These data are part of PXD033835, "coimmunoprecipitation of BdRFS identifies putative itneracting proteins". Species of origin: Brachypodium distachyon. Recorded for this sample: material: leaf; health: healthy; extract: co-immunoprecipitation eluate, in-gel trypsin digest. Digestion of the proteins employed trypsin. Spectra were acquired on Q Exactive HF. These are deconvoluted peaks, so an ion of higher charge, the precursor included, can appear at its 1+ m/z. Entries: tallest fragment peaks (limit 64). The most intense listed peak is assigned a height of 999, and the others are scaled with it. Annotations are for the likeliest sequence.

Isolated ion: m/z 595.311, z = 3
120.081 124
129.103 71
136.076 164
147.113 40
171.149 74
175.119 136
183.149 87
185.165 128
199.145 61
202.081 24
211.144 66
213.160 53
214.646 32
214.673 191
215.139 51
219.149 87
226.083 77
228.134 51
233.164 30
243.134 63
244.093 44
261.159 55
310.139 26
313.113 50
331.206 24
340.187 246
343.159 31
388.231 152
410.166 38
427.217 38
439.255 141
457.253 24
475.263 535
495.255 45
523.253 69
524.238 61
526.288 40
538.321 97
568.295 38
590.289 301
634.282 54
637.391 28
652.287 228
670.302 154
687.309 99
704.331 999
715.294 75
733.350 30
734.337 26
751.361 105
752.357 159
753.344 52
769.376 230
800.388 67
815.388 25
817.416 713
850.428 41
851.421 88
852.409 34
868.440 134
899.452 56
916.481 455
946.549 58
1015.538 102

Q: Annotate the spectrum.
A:
| m/z | ion |
|---|---|
| 175.119 | y1 |
| 331.206 | y3 |
| 388.231 | y4 |
| 475.263 | y5 |
| 590.289 | y6 |
| 704.331 | y7 |
| 817.416 | y8 |
| 916.481 | y9 |
| 1015.538 | y10 |
| 244.093 | b2 |
| 670.302 | b6 |
| 769.376 | b7 |
| 868.440 | b8 |
| 457.253 | y5-H2O |
| 687.309 | y7-NH3 |
| 800.388 | y8-NH3 |
| 899.452 | y9-NH3 |
| 226.083 | b2-H2O |
| 313.113 | b3-H2O |
| 410.166 | b4-H2O |
| 523.253 | b5-H2O |
| 524.238 | b5-NH3 |
| 652.287 | b6-H2O |
| 751.361 | b7-H2O |
| 752.357 | b7-NH3 |
| 850.428 | b8-H2O |
| 851.421 | b8-NH3 |
| 171.149 | int VV-CO |
| 183.149 | int PL-CO |
| 185.165 | int VI-CO |
| 199.145 | int VV |
| 202.081 | int NS |
| 211.144 | int PL |
| 213.160 | int VI |
| 215.139 | int LE-CO |
| 228.134 | int IN |
| 243.134 | int LE |
| 340.187 | int PLE |
| 343.159 | int IND |
| 427.217 | int SPLE |
| 439.255 | int PLEV |
| 538.321 | int PLEVV |
| 637.391 | int PLEVVV |

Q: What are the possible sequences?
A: ENSPLEVVVINDSGGVR 0.99

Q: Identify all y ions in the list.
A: y1, y3, y4, y5, y6, y7, y8, y9 and y10.